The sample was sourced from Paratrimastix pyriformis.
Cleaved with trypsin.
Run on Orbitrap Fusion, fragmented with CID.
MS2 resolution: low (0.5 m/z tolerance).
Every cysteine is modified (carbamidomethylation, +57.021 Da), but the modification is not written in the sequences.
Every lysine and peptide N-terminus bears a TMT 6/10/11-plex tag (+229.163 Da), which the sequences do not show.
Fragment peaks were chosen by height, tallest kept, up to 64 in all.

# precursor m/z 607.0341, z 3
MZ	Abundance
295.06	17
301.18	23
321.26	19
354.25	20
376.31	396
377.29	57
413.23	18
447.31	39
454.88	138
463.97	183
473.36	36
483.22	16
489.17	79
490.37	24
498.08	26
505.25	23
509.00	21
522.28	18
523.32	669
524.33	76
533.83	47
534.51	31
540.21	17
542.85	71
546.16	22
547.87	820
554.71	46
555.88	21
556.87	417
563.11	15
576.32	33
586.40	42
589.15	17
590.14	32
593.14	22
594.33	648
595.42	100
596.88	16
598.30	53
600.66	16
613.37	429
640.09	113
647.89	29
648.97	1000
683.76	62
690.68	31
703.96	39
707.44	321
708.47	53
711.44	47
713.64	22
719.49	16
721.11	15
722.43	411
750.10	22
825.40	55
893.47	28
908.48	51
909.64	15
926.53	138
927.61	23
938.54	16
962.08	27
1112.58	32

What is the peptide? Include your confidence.
APTVLNTWLAFK (0.99)

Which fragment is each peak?
ion	m/z
b1	301.18
y4++	354.25
y1	376.31
y1 M+1	377.29
y5++	447.31
b7-H2O++	454.88
b7++	463.97
y2	523.32
y2 M+1	524.33
b8-H2O++	547.87
y7++	554.71
b8++	556.87
y3-H2O	576.32
y3	594.33
y3 M+1	595.42
b4	598.30
b9++	613.37
b10-H2O++	640.09
b10++	648.97
y4	707.44
y4 M+1	708.47
b11++	722.43
b6	825.40
y5	893.47
b7-H2O	908.48
b7-H2O M+1	909.64
b7	926.53
b7 M+1	927.61
b8	1112.58